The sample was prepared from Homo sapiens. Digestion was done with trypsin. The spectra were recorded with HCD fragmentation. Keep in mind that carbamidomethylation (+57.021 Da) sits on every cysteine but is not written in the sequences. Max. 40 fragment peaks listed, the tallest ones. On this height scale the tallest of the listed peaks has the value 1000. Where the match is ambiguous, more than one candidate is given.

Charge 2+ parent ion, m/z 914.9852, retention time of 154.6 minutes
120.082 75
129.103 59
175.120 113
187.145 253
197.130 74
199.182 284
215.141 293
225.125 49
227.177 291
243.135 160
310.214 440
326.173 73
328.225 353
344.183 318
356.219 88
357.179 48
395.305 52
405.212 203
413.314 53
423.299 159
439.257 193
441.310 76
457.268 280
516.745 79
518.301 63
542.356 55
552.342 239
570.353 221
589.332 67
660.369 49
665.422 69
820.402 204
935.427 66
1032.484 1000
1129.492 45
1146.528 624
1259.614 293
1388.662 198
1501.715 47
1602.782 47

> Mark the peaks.
175.12: y1
405.21: y3
518.30: y4
589.33: y5
660.37: y6
820.40: y7
935.43: y8
1032.48: y9
516.75: y9^2
1146.53: y10
1259.61: y11
1388.66: y12
1602.78: y14
227.18: b2
328.23: b3
441.31: b4
570.35: b5
1129.49: y10-NH3
310.21: b3-H2O
423.30: b4-H2O
552.34: b5-H2O
665.42: b6-H2O
199.18: a2
413.31: a4
542.36: a5
187.15: int(IT-CO)
197.13: int(IT-H2O)
215.14: int(IT)
225.13: int(IE-H2O)
243.14: int(IE)
326.17: int(TIE-H2O)
344.18: int(TIE)
356.22: int(IEI)
357.18: int(EIN)
457.27: int(ITIE)

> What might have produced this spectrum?
LITIEINPDCAAITQ(+0.98)R
Confidence: secure

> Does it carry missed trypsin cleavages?
No.